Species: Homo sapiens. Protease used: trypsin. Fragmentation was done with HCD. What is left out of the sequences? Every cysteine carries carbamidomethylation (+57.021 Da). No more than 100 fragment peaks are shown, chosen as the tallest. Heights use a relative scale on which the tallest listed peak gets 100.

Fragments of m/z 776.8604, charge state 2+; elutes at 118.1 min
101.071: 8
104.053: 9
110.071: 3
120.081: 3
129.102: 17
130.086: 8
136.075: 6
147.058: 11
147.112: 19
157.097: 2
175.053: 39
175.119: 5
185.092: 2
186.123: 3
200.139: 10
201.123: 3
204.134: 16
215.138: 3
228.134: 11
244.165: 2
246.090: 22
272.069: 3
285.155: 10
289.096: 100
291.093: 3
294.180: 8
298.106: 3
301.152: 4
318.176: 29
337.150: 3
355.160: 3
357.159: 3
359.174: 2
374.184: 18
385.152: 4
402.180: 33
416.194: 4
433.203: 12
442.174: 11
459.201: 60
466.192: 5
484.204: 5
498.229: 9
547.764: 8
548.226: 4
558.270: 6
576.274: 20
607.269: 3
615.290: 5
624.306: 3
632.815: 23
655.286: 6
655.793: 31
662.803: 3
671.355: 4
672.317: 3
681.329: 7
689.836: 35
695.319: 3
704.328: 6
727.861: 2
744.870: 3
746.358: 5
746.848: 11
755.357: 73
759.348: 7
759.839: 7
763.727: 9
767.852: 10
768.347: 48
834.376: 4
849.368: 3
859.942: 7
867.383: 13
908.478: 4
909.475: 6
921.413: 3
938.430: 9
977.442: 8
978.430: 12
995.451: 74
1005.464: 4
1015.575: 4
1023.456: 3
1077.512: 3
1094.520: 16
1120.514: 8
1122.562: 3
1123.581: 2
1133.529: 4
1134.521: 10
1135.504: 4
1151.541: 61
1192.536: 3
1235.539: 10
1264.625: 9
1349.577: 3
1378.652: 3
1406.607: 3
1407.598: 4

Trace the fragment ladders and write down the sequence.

Precursor record: m/z 776.8604 | charge 2+ | neutral mass 1551.706 Da.

y series, read from the C-terminus, beginning at water plus a proton (19.018):
y1 147.112: +128.094 = K
y2 204.134: +57.022 = G
y3 318.176: +114.042 = N
y4 433.203: +115.027 = D
y5 548.226: +115.023 = D
y6 704.328: +156.102 = R
y8 938.430: +234.102 = a gap, perhaps A + Y, or F + S, or H + P
y9 995.451: +57.021 = G
y10 1094.520: +99.069 = V
y11 1151.541: +57.021 = G
y12 1264.625: +113.084 = L/I
From: last y ion; to: whole peptide (MH+); difference: 288.09 = a gap, perhaps C(+57.02) + Q

The b-ion series, read from the N-terminus, with a start of 1.007 (one proton):
b 175.053: +174.046 = a mass that would fit S + S
b 289.096: +114.043 = N
b 402.180: +113.084 = L/I
b 459.201: +57.021 = G
b 558.270: +99.069 = V
b 615.290: +57.020 = G
b 1120.514: +505.224 = unidentified residues
b 1235.539: +115.025 = D
b 1349.577: +114.038 = N
b 1406.607: +57.030 = G
From the last b ion to the whole peptide (MH+ - H2O): 128.10 = K

That gives {174.046}NLGVG{234.102}RDDNGK; these steps do not settle the rest. Each L may be isoleucine.

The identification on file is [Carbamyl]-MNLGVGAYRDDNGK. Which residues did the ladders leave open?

- [Carbamyl]-M: calculated 174.046, observed 174.046
- AY: calculated 234.100, observed 234.102
The peptide's calculated mass is 1551.710 Da.

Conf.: 0.99
Peak annotations: 147.11 [y1+], 204.13 [y2+], 318.18 [y3+], 433.20 [y4+], 548.23 [y5+], 704.33 [y6+], 938.43 [y8+], 995.45 [y9+], 498.23 [y9++], 1094.52 [y10+], 547.76 [y10++], 1151.54 [y11+], 576.27 [y11++], 1264.63 [y12+], 632.82 [y12++], 689.84 [y13++], 175.05 [b1+], 289.10 [b2+], 402.18 [b3+], 459.20 [b4+], 558.27 [b5+], 615.29 [b6+], 1120.51 [b10+], 1235.54 [b11+], 1349.58 [b12+], 1406.61 [b13+], 129.10 [y1-H2O+], 130.09 [y1-NH3+], 186.12 [y2-H2O+], 301.15 [y3-NH3+], 977.44 [y9-H2O+], 978.43 [y9-NH3+], 1133.53 [y11-H2O+], 1134.52 [y11-NH3+], 624.31 [y12-NH3++], 681.33 [y13-NH3++], 272.07 [b2-NH3+], 385.15 [b3-NH3+], 442.17 [b4-NH3+], 147.06 [a1+], 374.18 [a3+], 767.85 [precursor-H2O++], 768.35 [precursor-NH3++], 157.10 [GV internal], 200.14 [NL-CO internal], 228.13 [NL internal], 285.16 [NLG internal], 104.05 [immonium M], 136.08 [immonium Y], 1407.60 [b13+ M+1]